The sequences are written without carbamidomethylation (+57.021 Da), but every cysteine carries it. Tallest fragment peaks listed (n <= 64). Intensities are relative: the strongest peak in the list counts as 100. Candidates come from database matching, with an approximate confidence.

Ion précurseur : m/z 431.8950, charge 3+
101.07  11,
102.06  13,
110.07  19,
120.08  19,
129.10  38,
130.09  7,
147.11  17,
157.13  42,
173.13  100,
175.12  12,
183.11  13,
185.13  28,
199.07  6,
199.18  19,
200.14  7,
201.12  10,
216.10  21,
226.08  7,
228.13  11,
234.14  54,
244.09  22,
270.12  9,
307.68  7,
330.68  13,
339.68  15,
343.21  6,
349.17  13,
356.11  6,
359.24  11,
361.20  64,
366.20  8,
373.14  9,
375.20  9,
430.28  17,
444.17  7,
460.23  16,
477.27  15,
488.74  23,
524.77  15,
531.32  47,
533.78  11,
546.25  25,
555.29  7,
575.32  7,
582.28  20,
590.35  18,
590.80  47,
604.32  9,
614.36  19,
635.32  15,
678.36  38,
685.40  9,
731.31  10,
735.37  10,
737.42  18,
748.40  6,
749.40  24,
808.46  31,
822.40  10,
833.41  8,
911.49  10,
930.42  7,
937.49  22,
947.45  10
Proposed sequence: INEEAFLKDSK [0.99]
Formula: C57H92N14O20; Calculated mass: 1292.6612 Da; Mass error: +1.5 ppm; Intensity explained: 33%; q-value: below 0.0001; Residues the ladder does not order: none
Annotation:
101.07  11 "none",
102.06  13 "E immonium",
110.07  19 "none",
120.08  19 "F immonium",
129.10  38 "y1-H2O",
130.09  7 "y1-NH3",
147.11  17 "y1",
157.13  42 "none",
173.13  100 "none",
175.12  12 "none",
183.11  13 "none",
185.13  28 "none",
199.07  6 "none",
199.18  19 "none",
200.14  7 "a2",
201.12  10 "none",
216.10  21 "none",
226.08  7 "none",
228.13  11 "b2",
234.14  54 "y2",
244.09  22 "none",
270.12  9 "none",
307.68  7 "none",
330.68  13 "none",
339.68  15 "none",
343.21  6 "none",
349.17  13 "y3",
356.11  6 "none",
359.24  11 "none",
361.20  64 "none",
366.20  8 "none",
373.14  9 "NEE internal",
375.20  9 "none",
430.28  17 "none",
444.17  7 "NEEA internal",
460.23  16 "none",
477.27  15 "y4",
488.74  23 "none",
524.77  15 "y9-H2O++",
531.32  47 "none",
533.78  11 "y9++",
546.25  25 "none",
555.29  7 "none",
575.32  7 "none",
582.28  20 "y10-NH3++",
590.35  18 "y5",
590.80  47 "y10++",
604.32  9 "none",
614.36  19 "none",
635.32  15 "none",
678.36  38 "none",
685.40  9 "none",
731.31  10 "none",
735.37  10 "none",
737.42  18 "y6",
748.40  6 "none",
749.40  24 "none",
808.46  31 "y7",
822.40  10 "none",
833.41  8 "none",
911.49  10 "none",
930.42  7 "none",
937.49  22 "y8",
947.45  10 "none"

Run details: The protease here was trypsin. Spectra from Orbitrap Exploris 480, fragmentation method HCD.